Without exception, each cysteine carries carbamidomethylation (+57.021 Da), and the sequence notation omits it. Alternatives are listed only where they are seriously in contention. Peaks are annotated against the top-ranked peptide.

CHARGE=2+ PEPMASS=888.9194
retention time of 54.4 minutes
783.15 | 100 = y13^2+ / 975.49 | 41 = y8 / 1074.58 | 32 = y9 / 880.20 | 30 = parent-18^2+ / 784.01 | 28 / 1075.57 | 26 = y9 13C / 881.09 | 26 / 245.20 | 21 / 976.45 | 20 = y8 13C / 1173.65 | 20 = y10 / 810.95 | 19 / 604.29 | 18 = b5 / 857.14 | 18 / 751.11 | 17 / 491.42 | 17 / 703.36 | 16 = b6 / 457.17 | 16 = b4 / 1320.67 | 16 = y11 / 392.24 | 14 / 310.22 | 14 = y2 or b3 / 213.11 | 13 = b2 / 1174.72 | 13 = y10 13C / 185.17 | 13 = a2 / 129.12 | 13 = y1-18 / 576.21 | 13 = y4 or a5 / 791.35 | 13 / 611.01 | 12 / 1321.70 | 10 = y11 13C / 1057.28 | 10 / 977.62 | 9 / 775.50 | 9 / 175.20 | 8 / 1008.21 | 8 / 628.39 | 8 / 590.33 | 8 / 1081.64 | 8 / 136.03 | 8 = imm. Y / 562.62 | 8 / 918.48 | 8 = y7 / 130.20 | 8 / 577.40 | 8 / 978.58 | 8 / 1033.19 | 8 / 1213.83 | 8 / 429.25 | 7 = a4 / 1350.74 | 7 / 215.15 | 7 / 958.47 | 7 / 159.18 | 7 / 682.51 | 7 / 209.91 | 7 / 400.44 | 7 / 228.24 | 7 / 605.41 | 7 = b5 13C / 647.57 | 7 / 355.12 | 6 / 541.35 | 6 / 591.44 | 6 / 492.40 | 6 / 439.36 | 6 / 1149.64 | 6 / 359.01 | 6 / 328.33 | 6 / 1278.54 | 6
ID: [Delta:H(2)C(2)]-DAPM[Oxidation]FVVGVNEHEYK
Assignment confidence: 80%
Other possibilities: [Delta:H(2)C(2)]-DAP[Oxidation]MFVVGVNEHEYK (prob. 10%); something unlisted (prob. 10%)
The doubt is over which residue is modified.
Precursor neutral mass: 1775.824 Da

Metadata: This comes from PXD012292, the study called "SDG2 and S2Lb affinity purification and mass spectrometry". Sample origin: Arabidopsis thaliana. Experimental condition: material: seedlings; time: 10 days old. The digesting enzyme was trypsin. Instrument = Orbitrap Fusion. Fragment tolerance: 0.5 m/z.